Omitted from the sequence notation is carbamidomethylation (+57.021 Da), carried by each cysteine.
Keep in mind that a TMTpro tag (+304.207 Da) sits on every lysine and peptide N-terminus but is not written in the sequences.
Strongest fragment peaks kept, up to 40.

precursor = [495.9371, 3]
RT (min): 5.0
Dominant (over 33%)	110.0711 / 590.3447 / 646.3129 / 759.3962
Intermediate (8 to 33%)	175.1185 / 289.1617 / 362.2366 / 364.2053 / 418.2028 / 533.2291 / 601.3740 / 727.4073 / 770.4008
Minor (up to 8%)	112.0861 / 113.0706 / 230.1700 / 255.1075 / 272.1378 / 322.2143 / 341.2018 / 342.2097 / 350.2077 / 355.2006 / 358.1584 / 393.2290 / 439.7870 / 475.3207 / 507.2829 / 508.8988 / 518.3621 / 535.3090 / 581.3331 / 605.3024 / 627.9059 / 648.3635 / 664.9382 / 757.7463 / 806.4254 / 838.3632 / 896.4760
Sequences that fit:
#1 GLDHLLDENR: 99%
Modifications: only the fixed ones; Monoisotopic mass: 1484.7908 Da; Precursor error: -0.9 ppm; Explained intensity: 75%; Backbone bonds with an ion: 9 of 9; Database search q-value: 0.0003; Protein: Cullin-4A (CUL4A, Q13619); Residues: 306-315; Organism: Homo sapiens
Explained peaks: 110.0711 is H immonium, 112.0861 is R-NH3 immonium, 175.1185 is y1, 272.1378 is y2-NH3, 289.1617 is y2, 355.2006 is b4-H2O²⁺, 358.1584 is int(LDE), 362.2366 is b1, 364.2053 is b4²⁺, 418.2028 is y3, 475.3207 is b2, 533.2291 is y4, 590.3447 is b3, 646.3129 is y5, 727.4073 is b4, 759.3962 is y6

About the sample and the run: Source species: Homo sapiens. Sample conditions: run type: fraction series; material: spinal cord tissue; extract: high-pH reversed-phase peptide fraction; fraction: 62. The protease used was trypsin. Fragmentation by HCD; spectra measured on Orbitrap Astral.